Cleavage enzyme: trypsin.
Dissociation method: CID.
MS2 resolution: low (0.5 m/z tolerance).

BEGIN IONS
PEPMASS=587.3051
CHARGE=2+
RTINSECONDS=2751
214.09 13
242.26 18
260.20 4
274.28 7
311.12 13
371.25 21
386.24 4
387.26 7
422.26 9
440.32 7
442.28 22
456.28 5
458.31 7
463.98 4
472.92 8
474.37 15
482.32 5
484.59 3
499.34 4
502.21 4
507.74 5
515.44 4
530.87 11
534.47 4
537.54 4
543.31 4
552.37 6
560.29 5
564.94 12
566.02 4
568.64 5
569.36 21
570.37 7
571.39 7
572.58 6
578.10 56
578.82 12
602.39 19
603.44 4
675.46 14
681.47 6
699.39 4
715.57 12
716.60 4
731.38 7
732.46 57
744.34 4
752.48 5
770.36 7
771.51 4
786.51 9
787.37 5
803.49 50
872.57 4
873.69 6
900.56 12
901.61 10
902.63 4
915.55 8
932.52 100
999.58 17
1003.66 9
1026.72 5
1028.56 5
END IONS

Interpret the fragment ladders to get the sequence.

The precursor at m/z 587.3051 with charge 2+ has a neutral mass of 1172.596 Da.

y ions, from the C-terminus, starting at water plus a proton (19.018):
y2 274.28: +255.26 = possibly R + V
y3 387.26: +112.98 = L/I
y4 515.44: +128.18 = K/Q
y5 675.46: +160.02 = C(+57.02)
y6 732.46: +57.00 = G
y7 803.49: +71.03 = A
y8 932.52: +129.03 = E
y9 1003.66: +71.14 = A
Interval from the last y ion to the full peptide (MH+): 169.94 = L/I with the terminal +57.02

The b series goes from the N-terminus, and its starting value is a proton (1.007):
b2 242.26: +241.25 = possibly K/Q + L/I
b3 371.25: +128.99 = E
b4 442.28: +71.03 = A
b5 499.34: +57.06 = G
b7 787.37: +288.03 = possibly C(+57.02) + K/Q
b8 900.56: +113.19 = L/I
b9 999.58: +99.02 = V
What remains between the final b ion and the whole peptide (MH+, less water)? 156.01 = R

The matched peptide reads [+57.0215]-LAEAGC[+57.0215]QIVR and has a calculated mass of 1172.597 Da. These steps cannot tell L from I or K from Q.

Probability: 0.85
Peak labels: 214.09 a2, 242.26 b2, 274.28 y2, 371.25 b3, 387.26 y3, 442.28 b4, 499.34 b5, 515.44 y4, 578.10 prec-H2O 2+, 675.46 y5, 732.46 y6, 770.36 b7-NH3, 771.51 b7-NH3 isotope, 786.51 y7-NH3, 787.37 b7, 803.49 y7, 900.56 b8, 915.55 y8-NH3, 932.52 y8, 999.58 b9, 1003.66 y9